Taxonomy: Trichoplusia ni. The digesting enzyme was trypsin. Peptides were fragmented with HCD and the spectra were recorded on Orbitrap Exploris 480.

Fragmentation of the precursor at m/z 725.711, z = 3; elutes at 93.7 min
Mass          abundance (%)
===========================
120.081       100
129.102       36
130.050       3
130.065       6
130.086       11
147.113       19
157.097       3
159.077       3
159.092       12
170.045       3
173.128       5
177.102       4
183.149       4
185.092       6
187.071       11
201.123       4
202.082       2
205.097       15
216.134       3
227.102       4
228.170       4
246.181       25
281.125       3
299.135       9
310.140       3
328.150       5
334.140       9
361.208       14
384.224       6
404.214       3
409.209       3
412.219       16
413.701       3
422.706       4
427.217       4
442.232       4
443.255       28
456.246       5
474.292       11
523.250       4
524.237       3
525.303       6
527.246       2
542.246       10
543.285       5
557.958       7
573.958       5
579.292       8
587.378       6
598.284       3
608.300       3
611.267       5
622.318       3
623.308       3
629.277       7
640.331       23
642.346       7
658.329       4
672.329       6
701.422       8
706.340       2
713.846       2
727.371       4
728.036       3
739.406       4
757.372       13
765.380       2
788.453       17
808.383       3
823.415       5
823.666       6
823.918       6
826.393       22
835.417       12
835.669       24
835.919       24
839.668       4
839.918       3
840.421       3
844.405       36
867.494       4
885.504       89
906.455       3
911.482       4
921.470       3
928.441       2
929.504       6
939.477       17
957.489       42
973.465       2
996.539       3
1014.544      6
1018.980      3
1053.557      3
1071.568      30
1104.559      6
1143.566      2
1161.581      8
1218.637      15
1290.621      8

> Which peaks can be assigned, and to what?
  147.113 y1
  246.181 y2
  361.208 y3
  474.292 y4
  587.378 y5
  701.422 y6
  788.453 y7
  885.504 y8
  443.255 y8^2
  1014.544 y9
  1071.568 y10
  1218.637 y11
  216.134 b2
  157.097 b3^2
  442.232 b4
  642.346 b6
  757.372 b7
  844.405 b8
  422.706 b8^2
  957.489 b9
  1104.559 b10
  1161.581 b11
  1290.621 b12
  129.102 y1-H2O
  130.086 y1-NH3
  228.170 y2-H2O
  867.494 y8-H2O
  996.539 y9-H2O
  1053.557 y10-H2O
  826.393 b8-H2O
  413.701 b8-H2O^2
  939.477 b9-H2O
  1143.566 b11-H2O
  159.077 int GE-CO
  173.128 int TV-CO
  177.102 int FG-CO
  185.092 int SP
  187.071 int GE
  201.123 int TV
  202.082 int SN
  205.097 int FG
  227.102 int PE
  281.125 int PSN-H2O
  299.135 int PSN
  310.140 int PET-H2O
  328.150 int PET
  334.140 int FGE
  412.219 int PSNL
  427.217 int PETV
  456.246 int NLID
  525.303 int PSNLI
  542.246 int PETVD
  629.277 int PETVDS
  640.331 int PSNLID
  120.081 imm F

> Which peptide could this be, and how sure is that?
KSPETVDSIFGEPSNLIDVK, 99%

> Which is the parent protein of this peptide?
AT-rich interactive domain-containing protein 4A isoform X2 (LOC113504862, A0A7E5WQX1), residues 1308 to 1327.

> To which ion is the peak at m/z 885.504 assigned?
The ion at m/z 885.504 is y8, corresponding to the last 8 residues (PSNLIDVK), charge 1+.

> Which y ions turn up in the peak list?
y1, y2, y3, y4, y5, y6, y7, y8, y9, y10 and y11.